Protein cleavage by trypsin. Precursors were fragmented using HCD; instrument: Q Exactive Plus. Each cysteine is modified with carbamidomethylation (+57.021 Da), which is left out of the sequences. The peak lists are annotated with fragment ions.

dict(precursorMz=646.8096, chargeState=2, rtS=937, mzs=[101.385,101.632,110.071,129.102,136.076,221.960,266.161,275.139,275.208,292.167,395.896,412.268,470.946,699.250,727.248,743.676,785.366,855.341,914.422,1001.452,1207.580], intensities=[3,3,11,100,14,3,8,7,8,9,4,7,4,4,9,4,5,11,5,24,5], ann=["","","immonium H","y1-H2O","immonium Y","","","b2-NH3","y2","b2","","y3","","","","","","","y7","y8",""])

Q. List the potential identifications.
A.
- YKSEDEEHKK	0.99

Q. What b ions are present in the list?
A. b2.

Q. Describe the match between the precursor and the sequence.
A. The theoretical m/z is 646.8095, which gives an error of +0.2 ppm.